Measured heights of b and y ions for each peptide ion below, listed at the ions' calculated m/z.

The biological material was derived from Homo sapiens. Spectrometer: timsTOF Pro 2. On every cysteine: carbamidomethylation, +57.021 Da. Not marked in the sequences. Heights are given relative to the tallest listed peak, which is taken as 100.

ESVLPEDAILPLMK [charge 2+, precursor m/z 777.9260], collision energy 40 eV
217.082:41.94 b2
278.153:29.03 y2
316.150:100.00 b3
391.237:47.46 y3
429.234:43.77 b4
488.290:53.47 y4
601.374:91.26 y5
714.458:42.85 y6
785.495:35.47 y7
900.522:30.88 y8
954.478:29.03 b9
1029.565:11.52 y9
1126.618:60.84 y10
1239.702:36.87 y11
1277.699:4.15 b12
1338.770:11.06 y12

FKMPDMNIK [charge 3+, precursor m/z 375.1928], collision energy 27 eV
359.184:100.00 y6++
374.240:55.91 y3
407.211:35.60 b3
505.280:81.35 y4
619.291:47.46 b5
620.307:62.70 y5
717.360:37.28 y6
750.331:7.63 b6

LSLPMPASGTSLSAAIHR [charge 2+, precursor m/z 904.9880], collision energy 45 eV
312.178:85.99 y2
314.207:50.00 b3
411.260:54.69 b4
425.262:99.32 y3
496.299:39.99 y4
542.301:36.01 b5
567.336:47.34 y5
639.353:70.65 b6
654.368:52.00 y6
710.391:60.64 b7
767.452:50.00 y7
797.423:7.33 b8
854.484:27.34 y8
955.492:46.00 b10
955.532:68.02 y9
1012.553:43.99 y10
1042.524:45.34 b11
1099.585:59.33 y11
1170.623:12.67 y12
1267.675:100.00 y13
1398.716:24.00 y14
1495.769:6.00 y15

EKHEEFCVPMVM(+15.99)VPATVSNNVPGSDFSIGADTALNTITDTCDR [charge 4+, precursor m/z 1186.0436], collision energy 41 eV
450.177:38.28 y3
551.224:18.29 y4
604.782:34.01 y10++
666.251:100.00 y5
690.825:27.42 y12++
693.813:34.28 b11++
767.299:75.98 y6
812.368:27.15 y15++
880.383:28.86 y7
900.910:30.30 b15++
951.433:28.86 b16++
981.431:18.57 y8
1059.456:14.00 b8
1095.474:15.15 y9
1208.061:21.72 b21++
1208.558:23.72 y10
1279.595:9.43 y11
1371.120:17.14 y26++
1380.642:13.15 y12

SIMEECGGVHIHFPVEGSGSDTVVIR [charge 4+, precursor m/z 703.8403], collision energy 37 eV
288.203:58.06 y2
387.271:100.00 y3
461.206:33.33 b4
486.340:56.54 y4
587.388:35.86 y5
609.820:55.57 y12++
658.346:46.97 y13++
702.414:39.89 y6
789.446:29.30 y7
846.468:40.41 y8
864.323:31.81 b8
925.481:40.41 y17++
933.500:19.19 y9
975.016:19.19 y18++
990.521:27.27 y10
1012.454:12.62 b19++
1100.450:32.84 b10
1119.564:28.27 y11
1164.007:38.89 b22++
1176.574:39.89 y22++
1218.632:28.27 y12
1315.685:25.76 y13
1462.754:25.24 y14

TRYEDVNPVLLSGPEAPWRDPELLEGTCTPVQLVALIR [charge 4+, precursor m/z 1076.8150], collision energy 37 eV
472.324:49.49 y4
555.356:64.94 y10++
594.306:83.50 b10++
635.371:97.95 y11++
714.406:100.00 y13++
911.604:95.90 y8
1008.656:46.39 y9
1109.704:100.00 y10
1269.735:51.56 y11
1300.690:21.66 b11
1317.707:9.28 y23++
1427.804:46.39 y13
1439.224:57.71 b25++
1444.743:20.62 b13

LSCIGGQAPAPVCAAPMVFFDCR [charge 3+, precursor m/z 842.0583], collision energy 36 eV
422.195:91.26 y6++
531.260:41.26 b5
536.241:58.74 y8++
571.760:38.13 y9++
716.340:54.39 b7
744.313:35.01 y5
787.377:33.74 b8
843.382:5.62 y6
869.399:53.12 y15++
884.429:43.75 b9
904.918:36.87 y16++
955.467:27.49 b10
1071.475:100.00 y8
1142.512:29.37 y9
1151.588:30.00 b12
1213.549:24.38 y10
1311.618:44.38 b13

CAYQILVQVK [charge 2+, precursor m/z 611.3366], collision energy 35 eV
232.075:52.98 b2
374.240:44.04 y3
395.138:99.41 b3
473.308:51.17 y4
523.197:100.00 b4
586.392:58.94 y5
636.281:25.59 b5
699.476:72.61 y6
749.365:51.17 b6
827.535:61.91 y7
848.433:30.96 b7
990.598:75.00 y8
1061.635:47.61 y9

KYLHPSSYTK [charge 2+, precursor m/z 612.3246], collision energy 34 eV
248.160:8.33 y2
405.250:100.00 b3
542.309:70.36 b4
639.361:57.42 b5
682.341:91.65 y6
819.400:48.14 y7
932.484:68.51 y8
976.489:16.66 b8
1077.536:72.22 b9
1095.547:64.79 y9

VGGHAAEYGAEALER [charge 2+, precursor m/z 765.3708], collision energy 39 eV
351.178:35.21 b4
422.215:50.39 b5
488.283:100.00 y4
493.252:53.61 b6
617.325:60.01 y5
622.294:52.78 b7
688.362:45.61 y6
745.384:90.38 y7
785.358:73.58 b8
908.447:36.79 y8
1037.490:86.38 y9
1108.527:60.01 y10
1179.564:24.00 y11

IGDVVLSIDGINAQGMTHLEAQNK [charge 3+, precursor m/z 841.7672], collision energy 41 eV
261.156:30.47 y2
286.140:27.05 b3
385.208:32.62 b4
389.214:21.03 y3
460.251:35.62 y4
484.277:86.28 b5
589.294:20.61 y5
597.361:36.06 b6
664.325:29.61 y12++
684.393:29.17 b7
702.378:34.77 y6
721.346:42.92 y13++
806.399:74.27 y15++
839.437:26.61 y7
863.912:54.93 y16++
911.462:32.62 b18++
912.504:35.62 b9
920.455:45.07 y17++
940.485:27.05 y8
963.971:100.00 y18++
1020.513:73.83 y19++
1070.047:52.34 y20++
1071.525:31.76 y9
1119.581:27.91 y21++
1128.547:34.77 y10
1256.605:19.74 y11
1327.642:18.88 y12
1441.685:18.88 y13

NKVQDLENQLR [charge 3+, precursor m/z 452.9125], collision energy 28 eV
288.203:16.26 y2
330.177:43.90 y5++
386.719:39.01 y6++
444.233:39.58 y7++
470.272:15.44 b4
530.305:25.20 y4
585.299:17.61 b5
591.809:24.93 b10++
659.347:100.00 y5
698.383:13.55 b6
772.431:18.43 y6
827.426:3.52 b7
887.458:52.05 y7

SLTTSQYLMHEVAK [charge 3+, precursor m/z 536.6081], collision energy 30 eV
317.218:48.61 y3
446.261:37.84 y4
495.758:45.34 y8++
559.787:43.92 y9++
583.320:37.38 y5
603.303:83.64 y10++
646.303:29.44 b11++
653.827:44.85 y11++
704.350:51.42 y12++
714.360:66.36 y6
731.356:21.96 b13++
827.444:100.00 y7
990.508:42.53 y8
1118.566:33.64 y9
1205.598:29.44 y10
1306.646:21.50 y11

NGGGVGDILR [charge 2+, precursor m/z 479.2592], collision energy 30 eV
288.203:58.01 y2
516.314:48.19 y4
672.404:45.07 y6
729.425:100.00 y7
783.400:33.67 b9